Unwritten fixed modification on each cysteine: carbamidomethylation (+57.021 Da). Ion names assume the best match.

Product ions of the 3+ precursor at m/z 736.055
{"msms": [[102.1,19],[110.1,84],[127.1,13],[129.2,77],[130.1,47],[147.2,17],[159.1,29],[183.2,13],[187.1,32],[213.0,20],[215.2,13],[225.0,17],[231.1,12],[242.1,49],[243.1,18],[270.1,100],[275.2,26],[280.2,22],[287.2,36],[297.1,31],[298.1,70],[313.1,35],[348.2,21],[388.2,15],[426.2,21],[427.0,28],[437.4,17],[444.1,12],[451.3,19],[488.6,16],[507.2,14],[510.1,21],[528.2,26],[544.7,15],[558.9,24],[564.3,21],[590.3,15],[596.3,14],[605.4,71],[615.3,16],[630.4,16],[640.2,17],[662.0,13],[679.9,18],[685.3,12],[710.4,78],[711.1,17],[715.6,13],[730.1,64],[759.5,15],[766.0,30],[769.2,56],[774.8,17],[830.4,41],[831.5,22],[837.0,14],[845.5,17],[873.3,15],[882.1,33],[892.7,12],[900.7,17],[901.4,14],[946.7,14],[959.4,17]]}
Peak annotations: 147.2: y1 +K | 275.2: y2 +K | 388.2: y3 +I | 630.4: y5 +NQ | 759.5: y6 +E | 830.4: y7 +A | 959.4: y8 +E | 605.4: y10²⁺ +HL | 662.0: y11²⁺ +L | 710.4: y12²⁺ +P | 774.8: y13²⁺ +E | 882.1: y15²⁺ +TL | 946.7: y16²⁺ +E | 444.1: b3 +QWE | 129.2: y1-H2O | 297.1: b2-H2O | 298.1: b2-NH3 | 426.2: b3-H2O | 640.2: b5-H2O | 287.2: a2 | 730.1: prec-H2O³⁺ | 110.1: imm(H) | 159.1: imm(W)
Possible identities:
1) QWETLEPLHLEAENQIKK 0.99
PTMs: none | Elemental formula: C99H156N26O31 | Calculated mass: 2205.1430 Da | Bond coverage: 13 of 17 | Measured neutral mass: 2205.143 Da

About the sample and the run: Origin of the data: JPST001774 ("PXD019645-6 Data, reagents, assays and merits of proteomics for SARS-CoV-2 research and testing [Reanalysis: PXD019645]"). Peptides were produced with trypsin as the protease. Source instrument: Orbitrap Fusion Lumos. Fragment masses are of low resolution, good to about 0.5 m/z.